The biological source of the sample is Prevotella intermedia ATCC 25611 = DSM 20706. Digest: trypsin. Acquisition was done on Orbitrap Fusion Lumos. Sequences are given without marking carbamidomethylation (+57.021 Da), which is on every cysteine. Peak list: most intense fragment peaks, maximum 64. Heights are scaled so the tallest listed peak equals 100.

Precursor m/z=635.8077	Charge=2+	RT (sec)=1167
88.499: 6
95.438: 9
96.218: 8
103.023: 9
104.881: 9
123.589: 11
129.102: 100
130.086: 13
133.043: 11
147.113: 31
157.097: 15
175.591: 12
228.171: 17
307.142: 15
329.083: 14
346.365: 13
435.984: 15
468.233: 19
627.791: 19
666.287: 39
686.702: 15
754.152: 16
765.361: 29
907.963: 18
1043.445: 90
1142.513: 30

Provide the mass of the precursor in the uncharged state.
In daltons, 1269.601, from (m/z − 1.00728) × 2.

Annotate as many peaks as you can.
147.11	y1+ +K
307.14	y2+ +C
666.29	y6+
765.36	y7+ +V
1043.45	y9+ +YD
1142.51	y10+ +V
228.17	b2+ +KV
129.10	y1-H2O+
130.09	y1-NH3+
133.04	imm C(cam)

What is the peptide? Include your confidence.
KVYDVSNSACK (0.99)

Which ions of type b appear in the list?
b2.

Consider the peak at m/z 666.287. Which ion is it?
What appears at m/z 666.287 is y6+, namely the last 6 residues (SNSACK), charge 1+.